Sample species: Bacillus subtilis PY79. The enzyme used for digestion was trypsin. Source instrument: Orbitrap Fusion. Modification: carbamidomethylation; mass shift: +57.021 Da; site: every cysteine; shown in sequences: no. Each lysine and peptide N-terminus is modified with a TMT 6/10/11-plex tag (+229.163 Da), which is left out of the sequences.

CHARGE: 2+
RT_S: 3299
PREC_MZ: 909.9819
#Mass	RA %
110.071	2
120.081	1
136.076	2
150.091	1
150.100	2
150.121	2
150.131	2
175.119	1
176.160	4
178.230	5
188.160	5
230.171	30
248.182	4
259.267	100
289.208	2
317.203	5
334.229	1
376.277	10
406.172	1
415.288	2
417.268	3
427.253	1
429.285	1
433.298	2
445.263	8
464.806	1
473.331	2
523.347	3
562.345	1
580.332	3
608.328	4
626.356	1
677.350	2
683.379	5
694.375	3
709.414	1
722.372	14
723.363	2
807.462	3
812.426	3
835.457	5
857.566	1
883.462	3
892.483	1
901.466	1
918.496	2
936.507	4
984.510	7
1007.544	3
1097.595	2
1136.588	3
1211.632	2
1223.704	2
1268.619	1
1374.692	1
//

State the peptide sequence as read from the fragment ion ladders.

The neutral mass is 1817.949 Da for the 2+ precursor at m/z 909.9819.

y series, read from the C-terminus, beginning at water plus a proton (19.018):
y1 376.277: +357.259 = K(+229.16)
y2 523.347: +147.070 = F
y3 683.379: +160.032 = C(+57.02)
y4 812.426: +129.047 = E
y5 883.462: +71.036 = A
y6 984.510: +101.048 = T
y7 1097.595: +113.085 = L/I
y8 1211.632: +114.037 = N
y9 1374.692: +163.060 = Y
Intact peptide (MH+) less the final y ion: 444.26 = tentatively N + T, or Q + S, after taking off the terminal +229.16, order unknown

From the N-terminus, the b series, with one proton (1.007) as its origin:
b1 317.203: +316.196 = S with the terminal +229.16
b2 445.263: +128.060 = Q
b3 608.328: +163.065 = Y
b4 722.372: +114.044 = N
b5 835.457: +113.085 = L/I
b6 936.507: +101.050 = T
b7 1007.544: +71.037 = A
b8 1136.588: +129.044 = E
Subtracting water and the last b ion from MH+: 664.36 = a stretch that the mass alone does not identify

Match: SQYNITAECFK, calculated mass 1817.939 Da. Caveat: nothing in these steps tells L from I.

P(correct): 99%
Identified fragments:
ion	m/z
tag ion	230.171
b4	722.372
y1	376.277
b2	445.263
y6	984.510
y3	683.379
b5	835.457
b1	317.203
b6	936.507
b3	608.328
a3	580.332
a2	417.268
y5	883.462
y4	812.426
y2	523.347
a4	694.375
a5	807.462
b7	1007.544
b8	1136.588
a1	289.208
b6-H2O	918.496
y7	1097.595
y8	1211.632
Y immonium	136.076
b2-H2O	427.253
y9	1374.692
F immonium	120.081
precursor-NH3++	901.466
QYN internal	406.172